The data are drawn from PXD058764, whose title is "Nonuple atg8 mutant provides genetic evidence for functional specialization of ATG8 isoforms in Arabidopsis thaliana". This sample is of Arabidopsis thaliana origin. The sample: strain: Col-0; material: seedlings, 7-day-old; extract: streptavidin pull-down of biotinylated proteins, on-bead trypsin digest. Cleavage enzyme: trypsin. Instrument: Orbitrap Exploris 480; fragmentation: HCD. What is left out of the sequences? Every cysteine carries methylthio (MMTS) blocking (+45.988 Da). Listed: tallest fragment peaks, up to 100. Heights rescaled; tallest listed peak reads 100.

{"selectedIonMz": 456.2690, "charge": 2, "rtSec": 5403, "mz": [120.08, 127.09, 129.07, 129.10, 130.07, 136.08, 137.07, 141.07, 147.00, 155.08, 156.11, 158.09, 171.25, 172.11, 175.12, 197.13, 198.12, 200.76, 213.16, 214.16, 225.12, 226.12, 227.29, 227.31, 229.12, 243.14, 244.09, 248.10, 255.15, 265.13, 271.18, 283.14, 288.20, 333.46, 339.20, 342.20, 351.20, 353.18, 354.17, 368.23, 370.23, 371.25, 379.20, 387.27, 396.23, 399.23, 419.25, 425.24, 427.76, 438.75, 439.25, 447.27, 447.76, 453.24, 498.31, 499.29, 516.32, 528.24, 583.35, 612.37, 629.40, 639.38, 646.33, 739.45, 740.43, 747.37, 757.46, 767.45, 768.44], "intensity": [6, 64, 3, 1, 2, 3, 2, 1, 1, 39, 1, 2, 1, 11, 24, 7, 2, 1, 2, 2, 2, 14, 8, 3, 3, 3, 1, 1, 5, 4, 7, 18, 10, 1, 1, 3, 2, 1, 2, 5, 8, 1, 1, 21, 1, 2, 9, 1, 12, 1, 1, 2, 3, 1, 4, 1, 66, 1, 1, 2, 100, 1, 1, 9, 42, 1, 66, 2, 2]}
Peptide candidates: {"GPQIEVIR": 0.99}
Mods: none | Matched intensity: 88% | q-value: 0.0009 | Observed mass: 910.523 Da | Order taken from the database: none
Identified fragments: 175.12 y1 +R, 288.20 y2 +I, 387.27 y3 +V, 516.32 y4 +E, 629.40 y5 +I, 757.46 y6 +Q, 427.76 y7++ +P, 155.08 b2 +GP, 283.14 b3 +Q, 396.23 b4 +I, 158.09 y1-NH3, 271.18 y2-NH3, 498.31 y4-H2O, 499.29 y4-NH3, 612.37 y5-NH3, 739.45 y6-H2O, 740.43 y6-NH3, 370.23 y6-H2O++, 419.25 y7-NH3++, 137.07 b2-H2O, 265.13 b3-H2O, 379.20 b4-NH3, 127.09 a2, 255.15 a3, 368.23 a4, 447.27 p-H2O++, 447.76 p-NH3++, 198.12 internal PQ-CO, 213.16 internal VI, 225.12 internal IE-H2O, 226.12 internal PQ, 229.12 internal EV, 243.14 internal IE, 339.20 internal PQI, 342.20 internal IEV